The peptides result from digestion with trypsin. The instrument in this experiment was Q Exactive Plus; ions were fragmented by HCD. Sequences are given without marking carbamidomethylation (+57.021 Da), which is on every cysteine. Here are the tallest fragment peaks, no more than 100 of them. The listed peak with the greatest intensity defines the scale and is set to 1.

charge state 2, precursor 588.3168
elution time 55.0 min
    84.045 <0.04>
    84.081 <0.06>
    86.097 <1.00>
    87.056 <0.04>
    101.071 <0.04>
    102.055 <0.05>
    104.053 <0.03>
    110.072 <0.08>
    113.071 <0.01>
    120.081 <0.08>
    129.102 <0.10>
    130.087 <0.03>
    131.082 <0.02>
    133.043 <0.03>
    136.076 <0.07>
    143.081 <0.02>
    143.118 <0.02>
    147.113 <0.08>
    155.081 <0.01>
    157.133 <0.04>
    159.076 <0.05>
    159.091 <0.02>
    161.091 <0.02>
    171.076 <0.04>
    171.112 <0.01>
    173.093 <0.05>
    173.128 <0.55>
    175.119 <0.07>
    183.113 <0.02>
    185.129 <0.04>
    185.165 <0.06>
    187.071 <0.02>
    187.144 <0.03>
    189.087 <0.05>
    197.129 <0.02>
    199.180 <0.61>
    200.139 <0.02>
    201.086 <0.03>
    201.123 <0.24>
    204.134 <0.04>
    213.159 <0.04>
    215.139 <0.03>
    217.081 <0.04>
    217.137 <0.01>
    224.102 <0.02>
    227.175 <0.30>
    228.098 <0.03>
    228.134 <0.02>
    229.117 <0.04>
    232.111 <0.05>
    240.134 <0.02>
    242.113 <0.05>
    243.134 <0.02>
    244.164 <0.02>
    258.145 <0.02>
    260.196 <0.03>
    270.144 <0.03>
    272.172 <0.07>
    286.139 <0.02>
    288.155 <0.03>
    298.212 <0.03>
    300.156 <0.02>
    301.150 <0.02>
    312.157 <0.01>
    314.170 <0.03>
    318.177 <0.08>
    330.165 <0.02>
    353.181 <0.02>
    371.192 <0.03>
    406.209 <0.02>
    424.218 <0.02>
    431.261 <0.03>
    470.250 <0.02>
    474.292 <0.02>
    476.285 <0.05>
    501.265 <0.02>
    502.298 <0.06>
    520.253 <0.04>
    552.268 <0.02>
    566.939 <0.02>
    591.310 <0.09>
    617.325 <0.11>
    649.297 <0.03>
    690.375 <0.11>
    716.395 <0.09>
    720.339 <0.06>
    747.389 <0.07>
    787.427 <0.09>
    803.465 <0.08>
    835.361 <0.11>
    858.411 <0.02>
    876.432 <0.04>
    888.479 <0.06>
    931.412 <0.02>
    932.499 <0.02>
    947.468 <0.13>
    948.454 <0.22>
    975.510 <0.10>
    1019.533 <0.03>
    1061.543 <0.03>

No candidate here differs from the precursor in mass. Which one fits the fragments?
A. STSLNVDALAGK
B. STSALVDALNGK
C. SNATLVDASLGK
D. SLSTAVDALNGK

D: SLSTAVDALNGK.

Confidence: 0.99
Explained peaks:
immonium K-NH3 84.08
immonium L/I 86.10
immonium N 87.06
y1-H2O 129.10
y1-NH3 130.09
y1 147.11
a2 173.13
b2-H2O 183.11
b2 201.12
y2 204.13
b3-H2O 270.14
int. AVD 286.14
b3 288.16
int. DAL 300.16
y3-NH3 301.15
y3 318.18
b4-H2O 371.19
y4 431.26
y5 502.30
y6 617.33
y7 716.40
y8 787.43
y9 888.48
y10 975.51